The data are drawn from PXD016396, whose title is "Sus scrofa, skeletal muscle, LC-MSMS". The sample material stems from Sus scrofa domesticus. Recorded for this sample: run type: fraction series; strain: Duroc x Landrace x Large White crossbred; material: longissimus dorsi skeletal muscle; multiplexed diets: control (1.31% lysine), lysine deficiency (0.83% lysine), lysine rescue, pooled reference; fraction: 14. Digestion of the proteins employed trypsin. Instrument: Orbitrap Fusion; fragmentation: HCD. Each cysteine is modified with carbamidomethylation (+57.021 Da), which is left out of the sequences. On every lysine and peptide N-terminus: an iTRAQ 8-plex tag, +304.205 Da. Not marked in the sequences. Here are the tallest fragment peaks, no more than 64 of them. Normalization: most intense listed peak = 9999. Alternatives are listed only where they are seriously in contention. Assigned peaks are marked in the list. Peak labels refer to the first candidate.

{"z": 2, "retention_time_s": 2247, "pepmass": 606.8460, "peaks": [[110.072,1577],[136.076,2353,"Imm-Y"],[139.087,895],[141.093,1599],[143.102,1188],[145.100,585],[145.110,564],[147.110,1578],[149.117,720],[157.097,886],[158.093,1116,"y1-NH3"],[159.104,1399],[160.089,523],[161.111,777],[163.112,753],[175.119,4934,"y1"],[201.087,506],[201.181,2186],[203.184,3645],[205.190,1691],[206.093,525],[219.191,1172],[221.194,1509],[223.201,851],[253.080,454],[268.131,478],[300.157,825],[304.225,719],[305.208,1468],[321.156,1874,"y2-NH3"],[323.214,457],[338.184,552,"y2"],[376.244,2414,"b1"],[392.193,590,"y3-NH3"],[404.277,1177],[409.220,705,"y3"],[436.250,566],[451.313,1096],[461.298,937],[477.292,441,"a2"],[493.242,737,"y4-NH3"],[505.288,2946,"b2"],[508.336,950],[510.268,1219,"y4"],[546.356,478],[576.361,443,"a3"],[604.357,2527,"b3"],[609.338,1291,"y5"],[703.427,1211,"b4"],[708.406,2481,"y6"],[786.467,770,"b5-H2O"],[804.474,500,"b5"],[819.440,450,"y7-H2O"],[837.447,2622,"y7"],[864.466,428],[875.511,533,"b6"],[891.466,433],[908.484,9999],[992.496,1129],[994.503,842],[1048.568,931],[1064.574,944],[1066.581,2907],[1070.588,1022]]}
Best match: AEVVTAYR, 0.99
Intensity explained: 38%
Specificity: one end was not made by the enzyme
Residues the ladder does not order: none